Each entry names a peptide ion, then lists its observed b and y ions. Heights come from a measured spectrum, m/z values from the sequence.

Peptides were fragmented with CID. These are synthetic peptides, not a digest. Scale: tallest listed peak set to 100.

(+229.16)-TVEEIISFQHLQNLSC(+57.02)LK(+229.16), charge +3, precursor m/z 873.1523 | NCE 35
331.218	6 = b1
376.276	45 = y1
430.286	6 = b2
489.360	16 = y2
546.308	4 = y7(2+)
559.329	8 = b3
602.850	4 = y8(2+)
649.390	28 = y3
671.379	44 = y9(2+)
688.371	24 = b4
707.382	100 = b10(2+)
735.408	7 = y10(2+)
736.422	86 = y4
763.924	80 = b11(2+)
801.456	30 = b5
808.943	16 = y11(2+)
827.954	38 = b12(2+)
849.507	36 = y5
852.459	38 = y12(2+)
884.975	21 = b13(2+)
909.001	5 = y13(2+)
914.540	39 = b6
941.517	77 = b14(2+)
963.549	53 = y6
965.543	11 = y14(2+)
985.033	9 = b15(2+)
1001.572	22 = b7
1030.064	6 = y15(2+)
1065.049	4 = b16(2+)
1091.608	71 = y7
1094.585	6 = y16(2+)
1121.591	30 = b17(2+)
1144.120	6 = y17(2+)
1148.640	6 = b8
1204.692	41 = y8
1276.699	49 = b9
1341.751	13 = y9
1413.758	4 = b10
1469.810	1 = y10
1526.842	1 = b11
1616.878	1 = y11

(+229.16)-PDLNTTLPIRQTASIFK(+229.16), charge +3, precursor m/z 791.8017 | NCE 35
376.276	11 = y1
442.250	33 = b2
523.344	15 = y2
555.334	5 = b3
590.356	3 = y8(2+)
636.428	5 = y3
646.898	1 = y9(2+)
669.377	7 = b4
675.901	10 = b10(2+)
695.424	16 = y10(2+)
723.460	12 = y4
739.930	3 = b11(2+)
751.966	8 = y11(2+)
770.425	15 = b5
794.497	2 = y5
802.490	4 = y12(2+)
825.972	5 = b13(2+)
853.014	17 = y13(2+)
869.488	9 = b14(2+)
871.472	7 = b6
895.545	8 = y6
910.036	16 = y14(2+)
926.031	9 = b15(2+)
966.578	100 = y15(2+)
984.556	21 = b7
999.565	10 = b16(2+)
1023.604	10 = y7
1024.091	8 = y16(2+)
1194.693	3 = b9
1389.842	2 = y10

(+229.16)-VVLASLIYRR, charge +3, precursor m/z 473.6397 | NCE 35
166.114	1 = y2(2+)
175.119	38 = y1
247.645	4 = y3(2+)
304.187	14 = y4(2+)
329.239	11 = b1
331.220	6 = y2
360.729	11 = y5(2+)
404.245	13 = y6(2+)
428.307	30 = b2
439.764	8 = y7(2+)
494.283	27 = y3
496.306	8 = y8(2+)
541.391	38 = b3
545.840	29 = y9(2+)
607.367	18 = y4
612.428	35 = b4
622.900	100 = b9(2+)
699.460	43 = b5
720.452	3 = y5
807.484	3 = y6
812.544	18 = b6
878.521	1 = y7
925.628	6 = b7
1088.692	3 = b8
1090.673	2 = y9